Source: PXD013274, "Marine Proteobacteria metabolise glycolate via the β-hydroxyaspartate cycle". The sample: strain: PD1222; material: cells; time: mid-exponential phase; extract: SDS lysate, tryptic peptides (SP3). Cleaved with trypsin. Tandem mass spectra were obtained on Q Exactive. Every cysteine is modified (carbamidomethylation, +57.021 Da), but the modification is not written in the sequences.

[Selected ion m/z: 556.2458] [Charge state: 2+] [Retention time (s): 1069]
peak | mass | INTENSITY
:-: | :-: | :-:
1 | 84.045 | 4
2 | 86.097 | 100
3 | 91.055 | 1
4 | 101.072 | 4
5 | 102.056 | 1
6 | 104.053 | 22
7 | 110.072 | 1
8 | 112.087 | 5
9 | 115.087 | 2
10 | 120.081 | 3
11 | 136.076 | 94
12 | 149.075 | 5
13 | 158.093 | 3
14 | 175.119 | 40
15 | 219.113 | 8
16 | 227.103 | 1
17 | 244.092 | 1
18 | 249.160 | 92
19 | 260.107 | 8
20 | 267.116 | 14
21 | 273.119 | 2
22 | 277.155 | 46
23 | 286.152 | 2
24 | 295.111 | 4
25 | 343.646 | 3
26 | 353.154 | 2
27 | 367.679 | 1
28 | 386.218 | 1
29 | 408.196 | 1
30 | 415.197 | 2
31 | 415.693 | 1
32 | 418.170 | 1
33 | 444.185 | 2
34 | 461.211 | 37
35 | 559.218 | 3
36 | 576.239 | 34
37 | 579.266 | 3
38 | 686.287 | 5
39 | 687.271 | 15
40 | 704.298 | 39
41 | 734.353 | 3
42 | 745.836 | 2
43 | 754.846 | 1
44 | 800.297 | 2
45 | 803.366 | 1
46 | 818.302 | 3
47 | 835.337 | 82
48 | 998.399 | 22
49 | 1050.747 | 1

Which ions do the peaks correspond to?
84.045 Q-NH3 immonium; 86.097 L/I immonium; 101.072 Q immonium; 104.053 M immonium; 112.087 R-NH3 immonium; 136.076 Y immonium; 158.093 y1-NH3; 175.119 y1; 244.092 internal QD; 249.160 a2; 260.107 internal MQ; 267.116 internal YM-CO; 273.119 y2-NH3; 277.155 b2; 295.111 internal YM; 343.646 y6-H2O²⁺; 408.196 b3; 418.170 y7²⁺; 444.185 y4-NH3; 461.211 y4; 576.239 y5; 686.287 y6-H2O; 687.271 y6-NH3; 704.298 y6; 835.337 y7; 998.399 y8

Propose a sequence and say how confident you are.
IYMQDGNDR (confidence 0.99)

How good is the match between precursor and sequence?
The theoretical m/z is 556.2455, which gives an error of +0.6 ppm.